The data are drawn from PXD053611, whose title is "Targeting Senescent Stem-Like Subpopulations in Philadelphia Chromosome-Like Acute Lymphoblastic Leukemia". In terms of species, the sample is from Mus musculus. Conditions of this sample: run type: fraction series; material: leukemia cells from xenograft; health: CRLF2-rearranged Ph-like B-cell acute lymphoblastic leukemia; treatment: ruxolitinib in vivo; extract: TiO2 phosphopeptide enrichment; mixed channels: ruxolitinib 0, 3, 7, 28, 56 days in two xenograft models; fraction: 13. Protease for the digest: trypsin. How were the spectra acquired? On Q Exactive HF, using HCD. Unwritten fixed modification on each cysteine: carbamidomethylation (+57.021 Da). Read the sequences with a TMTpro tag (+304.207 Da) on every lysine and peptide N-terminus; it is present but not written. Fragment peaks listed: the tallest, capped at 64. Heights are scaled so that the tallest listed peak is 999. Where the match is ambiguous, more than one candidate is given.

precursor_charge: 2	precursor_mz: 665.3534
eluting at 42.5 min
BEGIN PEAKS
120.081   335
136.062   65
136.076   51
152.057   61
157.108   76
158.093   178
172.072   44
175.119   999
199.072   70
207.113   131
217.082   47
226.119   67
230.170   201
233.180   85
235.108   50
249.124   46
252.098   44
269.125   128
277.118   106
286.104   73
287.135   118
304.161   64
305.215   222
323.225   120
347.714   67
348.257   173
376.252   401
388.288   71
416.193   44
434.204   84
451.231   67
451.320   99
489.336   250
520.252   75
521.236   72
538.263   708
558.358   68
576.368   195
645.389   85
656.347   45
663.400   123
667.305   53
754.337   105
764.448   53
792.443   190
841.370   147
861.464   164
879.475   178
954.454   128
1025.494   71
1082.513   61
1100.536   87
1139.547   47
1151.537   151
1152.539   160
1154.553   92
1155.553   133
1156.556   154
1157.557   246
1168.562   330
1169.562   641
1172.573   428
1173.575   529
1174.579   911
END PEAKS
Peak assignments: 175.119 [y1 +R] | 304.161 [y2 +E] | 451.231 [y3 +F] | 538.263 [y4 +S] | 667.305 [y5 +E] | 754.337 [y6 +S] | 841.370 [y7 +S] | 954.454 [y8 +L] | 376.252 [b1 +A] | 489.336 [b2 +L] | 576.368 [b3 +S] | 663.400 [b4 +S] | 792.443 [b5 +E] | 879.475 [b6 +S] | 157.108 [y1-18] | 158.093 [y1-17] | 287.135 [y2-17] | 434.204 [y3-17] | 520.252 [y4-18] | 521.236 [y4-17] | 558.358 [b3-18] | 645.389 [b4-18] | 861.464 [b6-18] | 348.257 [a1] | 764.448 [a5] | 656.347 [parent-18^2+] | 199.072 [SE-18 internal] | 207.113 [SF-28 internal] | 217.082 [SE internal] | 235.108 [SF internal] | 249.124 [FE-28 internal] | 277.118 [FE internal] | 120.081 [imm(F)] | 305.215 [whole tag]
Possible identities: {"ALSSESFER": "confident"}
Intensity explained: 52%
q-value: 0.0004
Protein match: [Pyruvate dehydrogenase (acetyl-transferring)] kinase isozyme 3, mitochondrial (Pdk3, Q922H2)
Position in protein: 360-368
Protein's organism: Mus musculus
Observed mass: 1328.692 Da